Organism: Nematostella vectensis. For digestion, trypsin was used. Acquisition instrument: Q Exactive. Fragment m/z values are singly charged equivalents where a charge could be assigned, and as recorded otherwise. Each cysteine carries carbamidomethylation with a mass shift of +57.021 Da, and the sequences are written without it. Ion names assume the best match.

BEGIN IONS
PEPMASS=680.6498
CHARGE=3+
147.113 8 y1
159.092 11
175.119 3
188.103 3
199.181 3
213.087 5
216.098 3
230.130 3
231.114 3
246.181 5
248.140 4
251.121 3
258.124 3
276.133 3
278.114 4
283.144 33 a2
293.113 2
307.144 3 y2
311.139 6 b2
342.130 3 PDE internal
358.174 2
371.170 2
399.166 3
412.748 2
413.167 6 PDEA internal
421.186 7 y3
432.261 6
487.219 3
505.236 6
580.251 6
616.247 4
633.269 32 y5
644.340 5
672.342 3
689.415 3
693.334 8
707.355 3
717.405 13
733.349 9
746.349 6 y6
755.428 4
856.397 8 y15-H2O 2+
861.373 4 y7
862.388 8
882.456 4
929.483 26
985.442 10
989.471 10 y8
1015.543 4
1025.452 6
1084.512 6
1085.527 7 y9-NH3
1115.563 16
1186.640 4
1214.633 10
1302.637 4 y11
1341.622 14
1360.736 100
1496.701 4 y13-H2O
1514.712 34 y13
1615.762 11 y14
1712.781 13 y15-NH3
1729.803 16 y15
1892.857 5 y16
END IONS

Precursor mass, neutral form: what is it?
From (m/z − 1.00728) × 3 we get 2038.928 Da.

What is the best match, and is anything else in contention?
FYNTPDEAIKDIPDNCK (99%)

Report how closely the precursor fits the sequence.
By calculation the m/z is 680.6508, which means an error of -1.5 ppm.

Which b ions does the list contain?
b2.

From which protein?
Succinyl-CoA:3-ketoacid-coenzyme A transferase (NEMVEDRAFT_v1g180278, A7RNT1), residues 42 to 58; it is shared, with other genes numbering 1.